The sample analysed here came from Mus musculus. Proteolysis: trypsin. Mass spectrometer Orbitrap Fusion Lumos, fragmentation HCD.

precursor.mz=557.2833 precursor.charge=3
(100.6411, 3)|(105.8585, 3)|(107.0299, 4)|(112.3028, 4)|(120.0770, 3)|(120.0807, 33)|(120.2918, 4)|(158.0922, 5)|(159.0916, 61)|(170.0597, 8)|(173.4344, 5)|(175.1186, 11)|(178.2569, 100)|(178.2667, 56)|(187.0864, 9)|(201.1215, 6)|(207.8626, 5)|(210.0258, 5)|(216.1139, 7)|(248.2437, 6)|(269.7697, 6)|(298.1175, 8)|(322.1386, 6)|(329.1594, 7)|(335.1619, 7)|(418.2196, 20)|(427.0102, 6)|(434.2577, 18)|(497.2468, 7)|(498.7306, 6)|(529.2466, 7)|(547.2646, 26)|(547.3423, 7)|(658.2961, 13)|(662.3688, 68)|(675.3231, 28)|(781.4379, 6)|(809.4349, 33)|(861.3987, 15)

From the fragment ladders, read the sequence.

The precursor has m/z 557.2833 and charge 3+, which gives a neutral mass of 1668.828 Da.

y ions, from the C-terminus, starting at water plus a proton (19.018):
y1 175.1186: +156.1008 = R
y3 418.2196: +243.1010 = tentatively D + Q, or E + N, or G + W, order unknown
y4 547.2646: +129.0450 = E
y5 675.3231: +128.0585 = Q
y6 861.3987: +186.0756 = W
Subtracting the last y ion from MH+: 808.44 = an open gap

Take a proton (1.007) as the start and read the b series from the N-terminus:
b1 434.2577: +433.2504 = E with the terminal +304.21
b2 547.3423: +113.0846 = L/I
b3 662.3688: +115.0265 = D
b4 809.4349: +147.0661 = F

Partial sequence: (+304.21)-ELDFWQE(243.1010 Da)R. L = Leu or Ile.

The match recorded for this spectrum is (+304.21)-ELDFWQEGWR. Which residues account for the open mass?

243.1010 = GW (calculated 243.101)
Calculated mass 1668.822 Da; observed 1668.828 Da.

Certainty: 0.99
Peak annotations: y1 175.1186, y3 418.2196, y4 547.2646, y5 675.3231, y6 861.3987, b1 434.2577, b2 547.3423, b3 662.3688, b4 809.4349, y1-NH3 158.0922, y4-H2O 529.2466, y5-NH3 658.2961, y5-H2O(2+) 329.1594, a4 781.4379, imm F 120.0807, imm W 159.0916